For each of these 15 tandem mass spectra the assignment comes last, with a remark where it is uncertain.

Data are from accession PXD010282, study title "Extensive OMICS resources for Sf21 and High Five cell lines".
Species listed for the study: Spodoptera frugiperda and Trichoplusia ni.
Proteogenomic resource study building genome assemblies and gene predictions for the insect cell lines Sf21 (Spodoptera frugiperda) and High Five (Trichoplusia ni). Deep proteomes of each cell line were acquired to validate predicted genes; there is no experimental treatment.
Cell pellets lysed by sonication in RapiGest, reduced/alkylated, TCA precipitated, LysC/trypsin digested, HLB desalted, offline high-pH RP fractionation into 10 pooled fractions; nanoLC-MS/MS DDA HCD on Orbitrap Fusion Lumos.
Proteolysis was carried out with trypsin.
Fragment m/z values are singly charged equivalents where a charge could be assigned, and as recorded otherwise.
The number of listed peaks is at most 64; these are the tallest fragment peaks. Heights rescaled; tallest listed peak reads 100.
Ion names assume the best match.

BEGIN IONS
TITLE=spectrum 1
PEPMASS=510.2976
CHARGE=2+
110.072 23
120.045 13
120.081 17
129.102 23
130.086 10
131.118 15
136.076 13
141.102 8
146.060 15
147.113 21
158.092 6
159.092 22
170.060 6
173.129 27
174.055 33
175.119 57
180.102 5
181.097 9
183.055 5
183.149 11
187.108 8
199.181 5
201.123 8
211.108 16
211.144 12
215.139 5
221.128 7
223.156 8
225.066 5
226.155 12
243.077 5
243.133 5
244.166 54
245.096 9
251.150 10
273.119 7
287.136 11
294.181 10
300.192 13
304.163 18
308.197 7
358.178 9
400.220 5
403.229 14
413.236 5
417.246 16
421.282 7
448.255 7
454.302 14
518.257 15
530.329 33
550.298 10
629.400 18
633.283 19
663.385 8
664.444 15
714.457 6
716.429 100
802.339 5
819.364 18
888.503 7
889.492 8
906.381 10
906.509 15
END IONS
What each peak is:
* 175.12 = y1
* 417.25 = y3
* 530.33 = y4
* 629.40 = y5
* 906.51 = y7
* 304.16 = b2
* 716.43 = b6
* 158.09 = y1-NH3
* 287.14 = y2-NH3
* 400.22 = y3-NH3
* 888.50 = y7-H2O
* 889.49 = y7-NH3
* 300.19 = int SVL
* 159.09 = immonium W
Peptide call: IW(kyn)SVLIER (high)
Modified residues: oxidation to kynurenine on W2; Order not fixed by the main ion series: none

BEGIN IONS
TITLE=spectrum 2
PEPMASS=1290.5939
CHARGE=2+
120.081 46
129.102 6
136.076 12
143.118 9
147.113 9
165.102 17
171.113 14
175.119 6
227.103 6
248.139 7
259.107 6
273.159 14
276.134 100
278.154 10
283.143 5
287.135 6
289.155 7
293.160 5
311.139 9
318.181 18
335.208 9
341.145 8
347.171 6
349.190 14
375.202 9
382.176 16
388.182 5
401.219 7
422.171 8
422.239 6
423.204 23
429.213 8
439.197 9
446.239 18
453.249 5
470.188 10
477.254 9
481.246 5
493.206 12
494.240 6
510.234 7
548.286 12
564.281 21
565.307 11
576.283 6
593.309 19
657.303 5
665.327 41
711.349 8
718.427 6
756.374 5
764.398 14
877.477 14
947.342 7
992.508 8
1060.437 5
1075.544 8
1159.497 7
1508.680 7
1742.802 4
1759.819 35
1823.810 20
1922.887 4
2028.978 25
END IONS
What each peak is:
* 147.11 = y1
* 278.15 = y2
* 349.19 = y3
* 564.28 = y5
* 665.33 = y6
* 764.40 = y7
* 877.48 = y8
* 992.51 = y9
* 1823.81 = y16
* 171.11 = b2
* 318.18 = b3
* 446.24 = b4
* 593.31 = b5
* 756.37 = b6
* 129.10 = y1-H2O
* 1075.54 = y10-CH4SO
* 1759.82 = y16-CH4SO
* 1922.89 = y17-CH4SO
* 429.21 = b4-NH3
* 576.28 = b5-NH3
* 143.12 = a2
* 287.14 = int SQA
* 341.15 = int PEN
* 375.20 = int VFQ
* 388.18 = int TSQA
* 423.20 = int FQF
* 439.20 = int QFY
* 470.19 = int PENE
* 120.08 = immonium F
* 136.08 = immonium Y
Peptide call: AVFQFYPENESQM(ox)DLVTSQAMK picked at isotope +1 (very high)
Modified residues: oxidation on M13; Species: Spodoptera frugiperda; Order not fixed by the main ion series: A1-V2, P7-M13, S18-Q19

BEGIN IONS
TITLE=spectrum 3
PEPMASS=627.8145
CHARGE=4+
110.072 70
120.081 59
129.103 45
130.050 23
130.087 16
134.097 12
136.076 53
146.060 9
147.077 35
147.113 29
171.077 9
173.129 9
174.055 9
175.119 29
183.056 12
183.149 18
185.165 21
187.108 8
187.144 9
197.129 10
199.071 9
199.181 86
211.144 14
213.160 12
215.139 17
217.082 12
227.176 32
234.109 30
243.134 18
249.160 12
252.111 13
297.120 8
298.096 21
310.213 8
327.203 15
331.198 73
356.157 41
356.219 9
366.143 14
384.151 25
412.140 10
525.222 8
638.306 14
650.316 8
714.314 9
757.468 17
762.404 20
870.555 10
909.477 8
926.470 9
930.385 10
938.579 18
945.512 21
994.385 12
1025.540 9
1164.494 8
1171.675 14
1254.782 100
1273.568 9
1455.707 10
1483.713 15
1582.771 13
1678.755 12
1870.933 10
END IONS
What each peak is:
* 147.11 = y1
* 714.31 = y5
* 926.47 = y7
* 1025.54 = y8
* 1870.93 = y16
* 227.18 = b2
* 638.31 = b5
* 1273.57 = b11
* 1483.71 = b13
* 1582.77 = b14
* 129.10 = y1-H2O
* 130.09 = y1-NH3
* 650.32 = y5-CH4SO
* 1171.68 = y10-CH4SO
* 199.18 = a2
* 310.21 = int PIV
* 412.14 = int C(cam)HN
* 525.22 = int LC(cam)HN
* 110.07 = immonium H
Peptide call: ILC(cam)HNPSDAQHPIVVLM(ox)ETW(kyn)K (low)

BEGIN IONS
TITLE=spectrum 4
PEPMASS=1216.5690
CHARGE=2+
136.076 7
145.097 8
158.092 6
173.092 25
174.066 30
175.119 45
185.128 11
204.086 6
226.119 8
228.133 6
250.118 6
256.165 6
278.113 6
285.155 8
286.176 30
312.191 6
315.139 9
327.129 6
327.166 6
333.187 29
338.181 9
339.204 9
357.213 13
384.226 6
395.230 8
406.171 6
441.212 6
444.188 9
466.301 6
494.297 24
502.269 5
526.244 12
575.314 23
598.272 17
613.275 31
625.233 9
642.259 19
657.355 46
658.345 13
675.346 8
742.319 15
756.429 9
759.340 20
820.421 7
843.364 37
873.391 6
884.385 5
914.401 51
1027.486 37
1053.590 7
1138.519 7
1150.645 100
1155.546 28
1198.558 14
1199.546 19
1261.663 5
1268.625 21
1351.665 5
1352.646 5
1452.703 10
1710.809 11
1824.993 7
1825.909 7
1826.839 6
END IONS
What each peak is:
* 175.12 = y1
* 338.18 = y2
* 526.24 = y4
* 613.28 = y5
* 742.32 = y6
* 843.36 = y7
* 914.40 = y8
* 1027.49 = y9
* 1155.55 = y10
* 1268.63 = y11
* 173.09 = b2
* 286.18 = b3
* 357.21 = b4
* 158.09 = y1-NH3
* 1138.52 = y10-NH3
* 1351.67 = y12-CH4SO
* 1710.81 = y16-CH4SO
* 339.20 = b4-H2O
* 145.10 = a2
* 256.17 = int ALA
* 502.27 = int M(ox)LQL
* 136.08 = immonium Y
Peptide call: TALAANN(deam)GSNTM(ox)LQLATESGMYR picked at isotope +1 (moderate); TALAAN(deam)NGSNTM(ox)LQLATESGMYR picked at isotope +1 (very low)

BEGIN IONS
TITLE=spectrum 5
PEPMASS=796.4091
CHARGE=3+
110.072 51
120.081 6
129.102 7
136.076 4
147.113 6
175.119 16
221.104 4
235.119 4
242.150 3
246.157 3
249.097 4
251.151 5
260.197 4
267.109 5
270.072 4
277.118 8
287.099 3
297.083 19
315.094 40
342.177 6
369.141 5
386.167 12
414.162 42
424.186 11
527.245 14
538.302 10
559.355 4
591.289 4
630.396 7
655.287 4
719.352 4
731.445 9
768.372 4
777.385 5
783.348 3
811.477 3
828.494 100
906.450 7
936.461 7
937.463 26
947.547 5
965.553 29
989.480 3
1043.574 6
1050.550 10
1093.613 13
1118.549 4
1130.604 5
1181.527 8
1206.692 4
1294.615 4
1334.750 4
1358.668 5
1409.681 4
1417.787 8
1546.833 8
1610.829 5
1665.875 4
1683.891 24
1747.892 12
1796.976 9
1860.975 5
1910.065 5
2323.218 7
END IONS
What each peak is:
* 175.12 = y1
* 246.16 = y2
* 559.36 = y5
* 630.40 = y6
* 731.45 = y7
* 828.49 = y8
* 965.55 = y9
* 1093.61 = y10
* 1206.69 = y11
* 1334.75 = y12
* 1610.83 = y14
* 1747.89 = y15
* 1860.98 = y16
* 315.09 = b3
* 414.16 = b4
* 527.25 = b5
* 777.39 = b7
* 1181.53 = b10
* 1294.62 = b11
* 947.55 = y9-H2O
* 538.30 = y10-H2O(2+)
* 1417.79 = y13-CH4SO
* 1546.83 = y14-CH4SO
* 1683.89 = y15-CH4SO
* 1796.98 = y16-CH4SO
* 1910.07 = y17-CH4SO
* 297.08 = b3-H2O
* 1358.67 = b12-CH4SO
* 287.10 = a3
* 386.17 = a4
* 235.12 = int HP
* 242.15 = int QI
* 249.10 = int HE-H2O
* 251.15 = int LH
* 267.11 = int HE
* 110.07 = immonium H
Peptide call: (fo)-DGNVLLHEM(ox)QIQHPTASLIAR (high)
Modified residues: formylation on the N-terminus and oxidation on M9; Order not fixed by the main ion series: D1-N3, E8-M9, S17-I19

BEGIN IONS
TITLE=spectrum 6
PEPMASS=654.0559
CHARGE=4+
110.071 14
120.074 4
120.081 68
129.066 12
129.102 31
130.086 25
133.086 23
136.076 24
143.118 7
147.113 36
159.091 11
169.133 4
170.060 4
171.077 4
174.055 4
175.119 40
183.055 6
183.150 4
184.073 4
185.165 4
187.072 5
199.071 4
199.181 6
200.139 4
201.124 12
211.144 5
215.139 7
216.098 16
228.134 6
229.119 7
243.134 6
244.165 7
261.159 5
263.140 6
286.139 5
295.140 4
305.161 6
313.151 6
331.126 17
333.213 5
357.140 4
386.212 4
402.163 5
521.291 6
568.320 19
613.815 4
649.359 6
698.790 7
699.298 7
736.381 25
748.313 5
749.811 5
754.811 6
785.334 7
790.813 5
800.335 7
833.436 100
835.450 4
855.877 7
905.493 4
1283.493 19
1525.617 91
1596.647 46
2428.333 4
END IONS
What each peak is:
* 147.11 = y1
* 333.21 = y3
* 521.29 = y5
* 649.36 = y6
* 736.38 = y7
* 833.44 = y8
* 216.10 = b2
* 331.13 = b3
* 402.16 = b4
* 1283.49 = b12
* 1525.62 = b14
* 1596.65 = b15
* 129.10 = y1-H2O
* 130.09 = y1-NH3
* 199.07 = b2-NH3
* 187.07 = int DA
* 215.14 = int EL-CO
* 243.13 = int EL
* 286.14 = int DAV
* 295.14 = int PSQ-H2O
* 313.15 = int PSQ
Peptide call: TNDAVVDQAMAELEALAPSQSTSVK with a calcium ion in place of two protons (+37.947 Da); the site is not settled (high)

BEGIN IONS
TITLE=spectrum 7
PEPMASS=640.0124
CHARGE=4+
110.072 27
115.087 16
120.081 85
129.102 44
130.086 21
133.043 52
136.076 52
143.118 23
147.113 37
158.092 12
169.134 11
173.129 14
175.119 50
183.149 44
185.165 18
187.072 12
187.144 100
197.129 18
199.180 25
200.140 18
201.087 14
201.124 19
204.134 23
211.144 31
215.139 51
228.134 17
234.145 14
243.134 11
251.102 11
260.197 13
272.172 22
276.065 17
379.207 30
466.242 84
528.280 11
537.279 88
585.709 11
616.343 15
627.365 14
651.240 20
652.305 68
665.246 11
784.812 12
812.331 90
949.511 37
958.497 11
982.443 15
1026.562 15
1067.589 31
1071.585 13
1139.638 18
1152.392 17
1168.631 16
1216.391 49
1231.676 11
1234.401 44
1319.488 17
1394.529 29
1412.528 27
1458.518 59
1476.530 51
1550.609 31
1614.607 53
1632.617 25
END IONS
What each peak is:
* 175.12 = y1
* 379.21 = y3
* 466.24 = y4
* 537.28 = y5
* 652.31 = y6
* 812.33 = y7
* 982.44 = y9
* 187.07 = b2
* 1234.40 = b11
* 1476.53 = b13
* 1632.62 = b15
* 158.09 = y1-NH3
* 1216.39 = b11-H2O
* 1412.53 = b13-CH4SO
* 1458.52 = b13-H2O
* 1614.61 = b15-H2O
* 200.14 = int NI-CO
* 215.14 = int IE-CO
* 228.13 = int NI
* 243.13 = int IE
* 276.07 = int C(cam)D
* 120.08 = immonium F
* 133.04 = immonium C(cam)
Peptide call: EGFEGQM(ox)TADNIEVGIC(cam)DASGFR with a calcium ion in place of two protons (+37.947 Da) (unlocalised) (high)

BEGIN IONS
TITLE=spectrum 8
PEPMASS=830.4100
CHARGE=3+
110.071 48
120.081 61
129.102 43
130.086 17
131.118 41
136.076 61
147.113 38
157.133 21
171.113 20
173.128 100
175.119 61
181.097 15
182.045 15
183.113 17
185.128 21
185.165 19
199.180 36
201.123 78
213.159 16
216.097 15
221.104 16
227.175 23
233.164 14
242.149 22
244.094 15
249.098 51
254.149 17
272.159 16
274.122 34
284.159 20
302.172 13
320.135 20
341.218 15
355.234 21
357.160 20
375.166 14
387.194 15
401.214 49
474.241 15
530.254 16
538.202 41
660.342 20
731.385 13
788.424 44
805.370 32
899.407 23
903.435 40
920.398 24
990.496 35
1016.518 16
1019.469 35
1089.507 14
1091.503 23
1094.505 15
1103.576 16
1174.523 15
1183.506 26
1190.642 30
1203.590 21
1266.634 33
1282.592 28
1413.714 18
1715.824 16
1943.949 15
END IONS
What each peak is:
* 175.12 = y1
* 660.34 = y6
* 788.42 = y7
* 990.50 = y9
* 1103.58 = y10
* 1266.63 = y11
* 1413.71 = y12
* 1715.82 = y15
* 1943.95 = y17
* 274.12 = b2
* 375.17 = b3
* 474.24 = b4
* 357.16 = b3-H2O
* 254.15 = int TVA-H2O
* 272.16 = int TVA
* 120.08 = immonium F
* 136.08 = immonium Y
Peptide call: IC(cam)TVADLSSQFYLSDKSVGQNR picked at isotope +1 (very high)
Modified residues: carbamidomethylation on C2; Species: Spodoptera frugiperda; Order not fixed by the main ion series: I1-C2, D6-L7, S8-Q10, S14-D15, S17-N21

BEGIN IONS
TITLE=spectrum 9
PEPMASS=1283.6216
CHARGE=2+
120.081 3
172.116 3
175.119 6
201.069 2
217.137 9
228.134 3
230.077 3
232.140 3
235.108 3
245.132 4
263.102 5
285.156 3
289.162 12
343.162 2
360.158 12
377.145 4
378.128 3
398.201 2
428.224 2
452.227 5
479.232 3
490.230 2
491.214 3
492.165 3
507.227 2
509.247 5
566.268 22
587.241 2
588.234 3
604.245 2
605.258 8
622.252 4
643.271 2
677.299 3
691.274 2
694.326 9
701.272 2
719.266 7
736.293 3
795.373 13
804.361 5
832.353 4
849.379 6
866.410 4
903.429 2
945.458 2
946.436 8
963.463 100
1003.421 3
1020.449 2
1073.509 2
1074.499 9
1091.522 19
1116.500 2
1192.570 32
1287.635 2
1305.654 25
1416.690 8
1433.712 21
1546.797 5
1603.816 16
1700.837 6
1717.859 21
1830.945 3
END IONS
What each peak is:
* 175.12 = y1
* 232.14 = y2
* 289.16 = y3
* 452.23 = y4
* 509.25 = y5
* 566.27 = y6
* 694.33 = y7
* 795.37 = y8
* 866.41 = y9
* 963.46 = y10
* 1091.52 = y11
* 1192.57 = y12
* 1305.65 = y13
* 1433.71 = y14
* 1546.80 = y15
* 1603.82 = y16
* 1717.86 = y17
* 1830.95 = y18
* 245.13 = b2
* 360.16 = b3
* 507.23 = b4
* 622.25 = b5
* 736.29 = b6
* 849.38 = b7
* 1020.45 = b9
* 1700.84 = b15
* 677.30 = y7-NH3
* 945.46 = y10-H2O
* 946.44 = y10-NH3
* 1073.51 = y11-H2O
* 1074.50 = y11-NH3
* 1287.64 = y13-H2O
* 1416.69 = y14-NH3
* 604.25 = b5-H2O
* 719.27 = b6-NH3
* 832.35 = b7-NH3
* 1003.42 = b9-NH3
* 1116.50 = b10-NH3
* 217.14 = a2
* 479.23 = a4
* 228.13 = int NI
* 230.08 = int N(deam)N
* 235.11 = int DF-CO
* 263.10 = int DF
* 285.16 = int ING
* 343.16 = int N(deam)NI
* 377.15 = int FN(deam)N
* 378.13 = int DFN(deam)
* 398.20 = int TQPA
* 490.23 = int FN(deam)NI
* 491.21 = int LDFN(deam)
* 120.08 = immonium F
Peptide call: MLDFN(deam)NINGLQLTQPATQGGYGGR (high)
Modified residues: deamidation on N5; Order not fixed by the main ion series: M1-L2

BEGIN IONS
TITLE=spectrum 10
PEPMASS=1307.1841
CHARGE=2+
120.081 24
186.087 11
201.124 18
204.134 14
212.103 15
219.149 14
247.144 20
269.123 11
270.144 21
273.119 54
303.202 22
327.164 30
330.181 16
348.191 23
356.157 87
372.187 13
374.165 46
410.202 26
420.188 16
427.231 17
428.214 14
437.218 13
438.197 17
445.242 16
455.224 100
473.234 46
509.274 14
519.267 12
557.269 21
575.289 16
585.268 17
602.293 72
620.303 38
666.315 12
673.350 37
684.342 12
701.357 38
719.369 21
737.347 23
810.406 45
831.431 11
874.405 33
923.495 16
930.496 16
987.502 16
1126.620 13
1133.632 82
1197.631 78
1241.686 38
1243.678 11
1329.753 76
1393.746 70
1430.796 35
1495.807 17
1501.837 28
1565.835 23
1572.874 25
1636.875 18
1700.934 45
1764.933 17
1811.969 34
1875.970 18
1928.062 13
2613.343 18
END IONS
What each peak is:
* 204.13 = y2
* 303.20 = y3
* 666.32 = y6
* 737.35 = y7
* 874.41 = y8
* 987.50 = y9
* 1197.63 = y11
* 1393.75 = y13
* 1565.84 = y15
* 1636.88 = y16
* 1764.93 = y18
* 273.12 = b3
* 374.17 = b4
* 473.23 = b5
* 620.30 = b6
* 719.37 = b7
* 673.35 = y7-CH4SO
* 810.41 = y8-CH4SO
* 923.50 = y9-CH4SO
* 1133.63 = y11-CH4SO
* 1329.75 = y13-CH4SO
* 1430.80 = y14-CH4SO
* 1501.84 = y15-CH4SO
* 1572.87 = y16-CH4SO
* 1700.93 = y18-CH4SO
* 1875.97 = y19-NH3
* 356.16 = b4-H2O
* 455.22 = b5-H2O
* 602.29 = b6-H2O
* 701.36 = b7-H2O
* 1928.06 = b20-H2O
* 445.24 = a5
* 186.09 = int GQ
* 201.12 = int TV
* 219.15 = int VF-CO
* 247.14 = int VF
* 270.14 = int ATP
* 330.18 = int TVF-H2O
* 348.19 = int TVF
* 120.08 = immonium F
Peptide call: SGQTVFVQGAAATPVPLLHAM(ox)TDVGK picked at isotope +2 (very high)
Modified residues: oxidation on M21; Species: Spodoptera frugiperda; Order not fixed by the main ion series: S1-Q3, G9-A10, A12-T13, P14-V15, P16-L17, M21-D23, G25-K26

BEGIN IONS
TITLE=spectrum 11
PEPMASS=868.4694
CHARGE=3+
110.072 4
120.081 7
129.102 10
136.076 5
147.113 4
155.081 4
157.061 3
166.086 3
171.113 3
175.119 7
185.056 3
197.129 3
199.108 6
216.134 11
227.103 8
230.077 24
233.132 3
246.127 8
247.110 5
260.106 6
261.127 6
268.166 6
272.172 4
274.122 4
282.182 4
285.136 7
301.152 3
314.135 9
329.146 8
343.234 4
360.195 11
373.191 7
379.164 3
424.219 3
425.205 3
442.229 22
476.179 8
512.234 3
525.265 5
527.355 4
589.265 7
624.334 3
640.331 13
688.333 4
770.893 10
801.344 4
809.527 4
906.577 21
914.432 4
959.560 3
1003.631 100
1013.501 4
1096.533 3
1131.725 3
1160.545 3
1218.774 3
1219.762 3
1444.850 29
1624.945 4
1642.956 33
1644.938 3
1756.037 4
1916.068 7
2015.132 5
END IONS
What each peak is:
* 175.12 = y1
* 809.53 = y7
* 906.58 = y8
* 1003.63 = y9
* 1131.73 = y10
* 1444.85 = y13
* 1642.96 = y15
* 1756.04 = y16
* 1916.07 = y17
* 2015.13 = y18
* 230.08 = b2
* 329.15 = b3
* 476.18 = b4
* 589.27 = b5
* 688.33 = b6
* 1624.95 = y15-H2O
* 525.27 = b5-CH4SO
* 624.33 = b6-CH4SO
* 301.15 = a3
* 171.11 = int PT-CO
* 199.11 = int PT
* 216.13 = int SK
* 227.10 = int PE
* 233.13 = int M(ox)L-CO
* 246.13 = int C(cam)I-CO
* 247.11 = int VM(ox)
* 260.11 = int VC(cam)
* 261.13 = int M(ox)L
* 274.12 = int C(cam)I
* 314.14 = int PES
* 360.20 = int VM(ox)L
* 373.19 = int LVC(cam)
* 425.21 = int PTPE
* 442.23 = int PESK
* 512.23 = int PTPES
* 640.33 = int PTPESK
Peptide call: NN(deam)VM(ox)LVC(cam)IPTPESKPPPTPILIR (moderate); N(deam)NVM(ox)LVC(cam)IPTPESKPPPTPILIR (very low)
The fragments leave the site open.

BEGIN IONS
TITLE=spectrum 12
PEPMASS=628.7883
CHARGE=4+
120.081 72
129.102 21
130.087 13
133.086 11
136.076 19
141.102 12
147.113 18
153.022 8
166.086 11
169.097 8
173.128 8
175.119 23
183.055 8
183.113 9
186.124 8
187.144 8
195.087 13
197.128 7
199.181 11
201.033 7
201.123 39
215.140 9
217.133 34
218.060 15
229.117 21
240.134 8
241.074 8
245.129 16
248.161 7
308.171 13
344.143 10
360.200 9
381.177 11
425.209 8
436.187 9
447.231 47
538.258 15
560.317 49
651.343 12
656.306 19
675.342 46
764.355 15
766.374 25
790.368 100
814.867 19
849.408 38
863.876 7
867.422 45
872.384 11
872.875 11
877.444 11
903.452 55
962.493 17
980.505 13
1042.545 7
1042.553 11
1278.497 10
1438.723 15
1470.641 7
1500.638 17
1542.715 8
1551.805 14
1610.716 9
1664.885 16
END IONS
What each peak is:
* 147.11 = y1
* 436.19 = y3
* 764.36 = y6
* 877.44 = y7
* 1470.64 = y12
* 814.87 = y14(2+)
* 872.38 = y15(2+)
* 245.13 = b2
* 656.31 = b6
* 129.10 = y1-H2O
* 130.09 = y1-NH3
* 1610.72 = y14-H2O
* 863.88 = y15-NH3(2+)
* 217.13 = a2
* 381.18 = int PPAD
* 120.08 = immonium F
Peptide call: FPPADQLDSAEANQLLSQLC(cam)EK + a calcium ion in place of two protons (+37.947 Da) (site open) (low)

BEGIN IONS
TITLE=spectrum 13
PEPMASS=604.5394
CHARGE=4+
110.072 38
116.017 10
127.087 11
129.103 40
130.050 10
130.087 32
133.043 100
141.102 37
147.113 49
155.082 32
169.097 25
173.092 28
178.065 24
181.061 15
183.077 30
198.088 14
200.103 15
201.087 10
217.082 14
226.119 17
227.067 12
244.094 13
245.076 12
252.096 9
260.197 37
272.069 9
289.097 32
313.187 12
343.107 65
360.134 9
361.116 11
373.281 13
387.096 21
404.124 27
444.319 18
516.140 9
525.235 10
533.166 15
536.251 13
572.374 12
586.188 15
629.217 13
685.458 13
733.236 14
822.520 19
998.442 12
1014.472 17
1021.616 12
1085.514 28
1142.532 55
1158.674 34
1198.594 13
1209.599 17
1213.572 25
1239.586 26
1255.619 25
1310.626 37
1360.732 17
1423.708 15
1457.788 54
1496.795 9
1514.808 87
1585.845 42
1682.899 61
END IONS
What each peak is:
* 147.11 = y1
* 260.20 = y2
* 373.28 = y3
* 444.32 = y4
* 572.37 = y5
* 685.46 = y6
* 822.52 = y7
* 1021.62 = y9
* 1158.67 = y10
* 1360.73 = y12
* 1457.79 = y13
* 1514.81 = y14
* 1585.85 = y15
* 1682.90 = y16
* 201.09 = b2
* 361.12 = b3
* 129.10 = y1-H2O
* 130.09 = y1-NH3
* 1496.80 = y14-H2O
* 183.08 = b2-H2O
* 343.11 = b3-H2O
* 586.19 = b5-H2O
* 173.09 = a2
* 127.09 = int GP-CO
* 141.10 = int PA-CO
* 155.08 = int GP
* 169.10 = int PA
* 200.10 = int AQ
* 217.08 = int DE-CO
* 226.12 = int PAG
* 227.07 = int DE-H2O
* 244.09 = int QD
* 245.08 = int DE
* 289.10 = int C(cam)Q
* 313.19 = int LQA
* 360.13 = int AC(cam)Q
* 404.12 = int C(cam)QD
* 525.24 = int PAGPSD
* 533.17 = int C(cam)QDE
* 110.07 = immonium H
* 133.04 = immonium C(cam)
Peptide call: EAC(cam)QDEPAGPSDHAQHLQALLK (very high)
Modified residues: carbamidomethylation on C3; Order not fixed by the main ion series: E1-A2, Q4-E6, S11-D12, A14-Q15

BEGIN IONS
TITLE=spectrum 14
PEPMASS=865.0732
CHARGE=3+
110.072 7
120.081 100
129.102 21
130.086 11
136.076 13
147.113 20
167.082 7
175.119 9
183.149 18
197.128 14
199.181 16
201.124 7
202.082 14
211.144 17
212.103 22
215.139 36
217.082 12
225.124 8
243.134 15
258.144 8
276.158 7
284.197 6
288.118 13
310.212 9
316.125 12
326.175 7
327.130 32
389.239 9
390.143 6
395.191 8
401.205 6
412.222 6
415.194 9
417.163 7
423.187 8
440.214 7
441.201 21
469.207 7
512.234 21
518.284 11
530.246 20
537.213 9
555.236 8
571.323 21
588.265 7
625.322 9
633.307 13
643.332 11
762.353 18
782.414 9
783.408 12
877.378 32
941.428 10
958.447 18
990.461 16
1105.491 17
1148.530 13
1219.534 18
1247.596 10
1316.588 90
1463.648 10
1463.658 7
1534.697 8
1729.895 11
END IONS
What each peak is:
* 147.11 = y1
* 276.16 = y2
* 389.24 = y3
* 518.28 = y4
* 633.31 = y5
* 762.35 = y6
* 877.38 = y7
* 990.46 = y8
* 1105.49 = y9
* 1219.53 = y10
* 1316.59 = y11
* 1463.66 = y12
* 1534.70 = y13
* 243.13 = b2
* 530.25 = b5
* 643.33 = b6
* 958.45 = b9
* 129.10 = y1-H2O
* 130.09 = y1-NH3
* 258.14 = y2-H2O
* 225.12 = b2-H2O
* 326.18 = b3-H2O
* 441.20 = b4-H2O
* 512.23 = b5-H2O
* 625.32 = b6-H2O
* 941.43 = b9-NH3
* 215.14 = a2
* 201.12 = int IS
* 202.08 = int SN
* 212.10 = int PN
* 217.08 = int TD
* 288.12 = int TDA
* 316.13 = int SNN
* 327.13 = int PND
* 401.21 = int ITDA
* 415.19 = int SNNV
* 440.21 = int PNDI
* 120.08 = immonium F
Peptide call: EITDAISNNVAFPNDIDEDELEK picked at isotope +2 (very high)
Modified residues: none; Order not fixed by the main ion series: E1-I2, T3-A5, S7-N9

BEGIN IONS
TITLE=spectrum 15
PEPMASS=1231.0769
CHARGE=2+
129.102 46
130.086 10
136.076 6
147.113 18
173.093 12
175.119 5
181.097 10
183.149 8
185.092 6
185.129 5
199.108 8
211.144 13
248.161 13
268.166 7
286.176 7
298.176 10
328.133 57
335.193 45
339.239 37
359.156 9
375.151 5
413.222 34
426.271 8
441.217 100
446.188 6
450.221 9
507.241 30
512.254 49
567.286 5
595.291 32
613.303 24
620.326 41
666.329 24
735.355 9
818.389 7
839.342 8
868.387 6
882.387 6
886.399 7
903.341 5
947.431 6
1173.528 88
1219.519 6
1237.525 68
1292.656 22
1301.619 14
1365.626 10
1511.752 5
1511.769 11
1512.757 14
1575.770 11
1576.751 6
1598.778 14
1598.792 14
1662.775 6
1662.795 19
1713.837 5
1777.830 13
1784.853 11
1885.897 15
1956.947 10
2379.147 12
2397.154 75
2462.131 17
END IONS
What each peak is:
* 147.11 = y1
* 248.16 = y2
* 335.19 = y3
* 450.22 = y4
* 507.24 = y5
* 620.33 = y6
* 735.36 = y7
* 882.39 = y8
* 1237.53 = y11
* 1365.63 = y12
* 1575.77 = y14
* 1662.80 = y15
* 1777.83 = y16
* 328.13 = b3
* 441.22 = b4
* 512.25 = b5
* 613.30 = b6
* 886.40 = b9
* 129.10 = y1-H2O
* 130.09 = y1-NH3
* 818.39 = y8-CH4SO
* 947.43 = y9-CH4SO
* 1173.53 = y11-CH4SO
* 1219.52 = y11-H2O
* 1301.62 = y12-CH4SO
* 1511.75 = y14-CH4SO
* 1598.79 = y15-CH4SO
* 1784.85 = y17-CH4SO
* 1885.90 = y18-CH4SO
* 1956.95 = y19-CH4SO
* 595.29 = b6-H2O
* 666.33 = b7-H2O
* 868.39 = b9-H2O
* 413.22 = a4
* 173.09 = int AT
* 183.15 = int PL-CO
* 185.09 = int SP
* 185.13 = int LA
* 211.14 = int PL
* 268.17 = int LAT-H2O
* 286.18 = int LAT
* 298.18 = int SPL
* 339.24 = int PLK
* 359.16 = int ATAD
* 375.15 = int TADS
* 426.27 = int SPLK
Peptide call: C(pyrocam)LALATADSPLKPEEM(ox)DLGDSTK (moderate)